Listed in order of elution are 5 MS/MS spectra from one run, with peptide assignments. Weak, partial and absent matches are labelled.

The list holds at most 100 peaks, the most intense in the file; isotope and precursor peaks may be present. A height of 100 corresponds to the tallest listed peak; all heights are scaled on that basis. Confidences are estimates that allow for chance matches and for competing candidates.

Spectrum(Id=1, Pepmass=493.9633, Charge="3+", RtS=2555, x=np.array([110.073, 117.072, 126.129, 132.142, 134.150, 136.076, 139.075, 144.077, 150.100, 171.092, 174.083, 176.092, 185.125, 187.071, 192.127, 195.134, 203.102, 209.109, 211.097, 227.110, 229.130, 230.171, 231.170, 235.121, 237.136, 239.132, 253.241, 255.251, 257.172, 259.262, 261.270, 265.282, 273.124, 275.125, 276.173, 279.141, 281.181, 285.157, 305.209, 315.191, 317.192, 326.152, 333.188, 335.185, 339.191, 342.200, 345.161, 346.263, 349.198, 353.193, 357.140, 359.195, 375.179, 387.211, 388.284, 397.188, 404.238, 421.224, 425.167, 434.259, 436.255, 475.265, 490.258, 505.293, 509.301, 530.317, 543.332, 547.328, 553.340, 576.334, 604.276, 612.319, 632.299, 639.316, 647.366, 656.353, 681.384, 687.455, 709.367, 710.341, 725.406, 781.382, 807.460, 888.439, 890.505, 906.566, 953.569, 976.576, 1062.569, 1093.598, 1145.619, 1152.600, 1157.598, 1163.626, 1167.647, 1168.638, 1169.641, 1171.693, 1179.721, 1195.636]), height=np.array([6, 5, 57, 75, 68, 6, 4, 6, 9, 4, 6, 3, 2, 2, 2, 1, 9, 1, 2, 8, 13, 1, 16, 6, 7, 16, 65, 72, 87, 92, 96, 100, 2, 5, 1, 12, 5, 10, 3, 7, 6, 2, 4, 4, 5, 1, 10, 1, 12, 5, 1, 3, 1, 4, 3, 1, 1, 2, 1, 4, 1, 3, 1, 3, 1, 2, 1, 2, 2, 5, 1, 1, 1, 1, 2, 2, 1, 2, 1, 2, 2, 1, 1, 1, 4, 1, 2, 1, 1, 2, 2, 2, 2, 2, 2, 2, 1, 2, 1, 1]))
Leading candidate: no confident match

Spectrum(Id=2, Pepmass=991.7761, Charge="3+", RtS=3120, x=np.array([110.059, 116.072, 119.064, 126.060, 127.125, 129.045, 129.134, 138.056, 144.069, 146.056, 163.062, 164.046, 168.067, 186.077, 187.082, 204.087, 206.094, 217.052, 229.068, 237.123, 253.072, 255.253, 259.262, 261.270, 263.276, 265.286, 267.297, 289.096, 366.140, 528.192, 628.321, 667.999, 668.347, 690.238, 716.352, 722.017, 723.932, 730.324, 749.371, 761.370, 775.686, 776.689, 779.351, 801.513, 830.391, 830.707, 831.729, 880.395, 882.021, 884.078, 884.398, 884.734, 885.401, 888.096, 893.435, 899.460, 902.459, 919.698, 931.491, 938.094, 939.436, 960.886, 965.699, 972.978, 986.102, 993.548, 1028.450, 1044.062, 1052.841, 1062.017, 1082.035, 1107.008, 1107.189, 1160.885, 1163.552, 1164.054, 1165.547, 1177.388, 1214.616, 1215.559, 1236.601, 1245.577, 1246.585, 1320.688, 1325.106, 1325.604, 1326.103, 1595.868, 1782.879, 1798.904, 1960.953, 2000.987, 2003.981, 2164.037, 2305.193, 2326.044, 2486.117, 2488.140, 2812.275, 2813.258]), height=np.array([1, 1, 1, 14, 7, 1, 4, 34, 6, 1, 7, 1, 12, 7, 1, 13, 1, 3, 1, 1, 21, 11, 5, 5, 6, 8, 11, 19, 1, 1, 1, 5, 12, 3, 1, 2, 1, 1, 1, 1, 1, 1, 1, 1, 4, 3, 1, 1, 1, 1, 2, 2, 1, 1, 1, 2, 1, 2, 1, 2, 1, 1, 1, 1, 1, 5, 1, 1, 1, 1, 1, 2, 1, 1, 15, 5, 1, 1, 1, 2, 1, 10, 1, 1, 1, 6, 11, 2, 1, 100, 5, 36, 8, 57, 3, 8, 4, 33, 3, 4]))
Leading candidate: no peptide assigned

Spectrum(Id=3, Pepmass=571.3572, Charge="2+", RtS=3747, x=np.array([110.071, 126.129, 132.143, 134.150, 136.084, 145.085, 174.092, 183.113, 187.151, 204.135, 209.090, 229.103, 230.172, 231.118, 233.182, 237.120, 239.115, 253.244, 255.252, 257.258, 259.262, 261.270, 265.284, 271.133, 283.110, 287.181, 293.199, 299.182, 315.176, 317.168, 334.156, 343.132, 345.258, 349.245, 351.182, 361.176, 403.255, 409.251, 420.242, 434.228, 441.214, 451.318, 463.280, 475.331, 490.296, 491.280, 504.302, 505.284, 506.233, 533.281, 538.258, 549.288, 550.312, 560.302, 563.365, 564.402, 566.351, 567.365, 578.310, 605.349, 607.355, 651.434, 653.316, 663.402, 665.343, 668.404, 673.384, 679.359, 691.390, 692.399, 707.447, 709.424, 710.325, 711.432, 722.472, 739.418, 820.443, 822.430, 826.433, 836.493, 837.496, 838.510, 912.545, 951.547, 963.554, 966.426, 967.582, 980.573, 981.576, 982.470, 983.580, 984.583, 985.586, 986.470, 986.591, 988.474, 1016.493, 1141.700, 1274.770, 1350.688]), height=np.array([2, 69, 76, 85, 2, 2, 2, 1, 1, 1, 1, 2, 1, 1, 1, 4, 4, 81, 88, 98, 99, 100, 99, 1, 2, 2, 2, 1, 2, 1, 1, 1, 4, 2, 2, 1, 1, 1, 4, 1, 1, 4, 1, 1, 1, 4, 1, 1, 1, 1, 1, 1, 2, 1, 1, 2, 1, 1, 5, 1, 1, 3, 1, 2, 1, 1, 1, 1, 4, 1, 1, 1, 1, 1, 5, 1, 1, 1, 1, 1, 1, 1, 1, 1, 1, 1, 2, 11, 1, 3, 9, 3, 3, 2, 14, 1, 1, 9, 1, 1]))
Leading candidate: unassigned

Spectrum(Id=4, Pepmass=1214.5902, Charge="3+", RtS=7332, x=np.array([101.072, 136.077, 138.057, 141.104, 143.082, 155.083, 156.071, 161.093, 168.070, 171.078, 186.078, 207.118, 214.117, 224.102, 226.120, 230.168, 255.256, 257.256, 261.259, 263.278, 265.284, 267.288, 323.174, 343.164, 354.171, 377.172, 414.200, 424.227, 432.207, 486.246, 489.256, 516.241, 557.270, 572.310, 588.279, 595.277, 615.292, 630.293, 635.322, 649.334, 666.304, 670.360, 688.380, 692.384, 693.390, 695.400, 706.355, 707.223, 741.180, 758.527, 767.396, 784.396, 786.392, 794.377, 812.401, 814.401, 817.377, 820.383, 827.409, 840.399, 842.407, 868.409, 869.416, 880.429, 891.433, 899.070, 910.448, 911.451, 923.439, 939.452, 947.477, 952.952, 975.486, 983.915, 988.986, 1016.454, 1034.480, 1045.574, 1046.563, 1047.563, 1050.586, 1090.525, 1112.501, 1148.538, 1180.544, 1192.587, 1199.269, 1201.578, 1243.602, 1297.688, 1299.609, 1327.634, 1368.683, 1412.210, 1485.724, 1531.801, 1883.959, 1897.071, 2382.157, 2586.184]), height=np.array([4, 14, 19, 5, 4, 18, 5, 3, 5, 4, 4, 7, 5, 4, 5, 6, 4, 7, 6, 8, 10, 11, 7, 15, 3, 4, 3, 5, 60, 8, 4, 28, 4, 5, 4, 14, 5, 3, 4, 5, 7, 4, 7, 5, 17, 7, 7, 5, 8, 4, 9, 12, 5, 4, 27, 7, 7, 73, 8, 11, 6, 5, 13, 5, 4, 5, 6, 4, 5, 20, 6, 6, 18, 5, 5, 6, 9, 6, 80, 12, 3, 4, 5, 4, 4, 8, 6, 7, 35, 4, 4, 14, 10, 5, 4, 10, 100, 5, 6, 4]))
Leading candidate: no peptide assigned

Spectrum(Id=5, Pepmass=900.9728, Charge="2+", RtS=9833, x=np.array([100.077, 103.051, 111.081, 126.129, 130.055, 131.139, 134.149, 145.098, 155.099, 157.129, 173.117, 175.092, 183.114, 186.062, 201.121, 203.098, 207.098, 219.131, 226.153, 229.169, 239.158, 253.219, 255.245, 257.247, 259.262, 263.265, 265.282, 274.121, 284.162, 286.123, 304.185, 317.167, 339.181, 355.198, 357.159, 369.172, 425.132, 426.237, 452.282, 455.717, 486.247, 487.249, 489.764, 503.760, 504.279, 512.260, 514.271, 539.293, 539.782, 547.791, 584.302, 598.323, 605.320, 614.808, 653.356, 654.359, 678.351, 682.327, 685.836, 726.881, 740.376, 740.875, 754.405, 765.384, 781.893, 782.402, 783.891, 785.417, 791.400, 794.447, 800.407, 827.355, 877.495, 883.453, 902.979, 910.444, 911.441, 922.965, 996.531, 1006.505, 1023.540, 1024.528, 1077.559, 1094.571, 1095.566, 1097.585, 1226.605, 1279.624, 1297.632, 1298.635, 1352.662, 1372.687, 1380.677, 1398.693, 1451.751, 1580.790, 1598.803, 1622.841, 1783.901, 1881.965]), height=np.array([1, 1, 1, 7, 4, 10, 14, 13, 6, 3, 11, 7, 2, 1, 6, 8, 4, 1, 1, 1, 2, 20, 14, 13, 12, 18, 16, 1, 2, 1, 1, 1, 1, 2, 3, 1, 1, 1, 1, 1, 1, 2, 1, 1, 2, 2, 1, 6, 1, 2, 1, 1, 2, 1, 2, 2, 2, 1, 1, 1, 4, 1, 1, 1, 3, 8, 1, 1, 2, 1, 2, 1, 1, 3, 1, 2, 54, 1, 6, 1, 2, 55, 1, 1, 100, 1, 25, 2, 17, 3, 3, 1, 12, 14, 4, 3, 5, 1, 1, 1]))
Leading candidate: no peptide assigned

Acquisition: Organism: Cricetulus griseus. Sample conditions: run type: fraction series; strain: CHO-K1 GS; material: cells; extract: tryptic peptides, high pH reversed-phase fraction; fraction: fraction 2. Protease: trypsin. Note that the instrument was timsTOF Pro.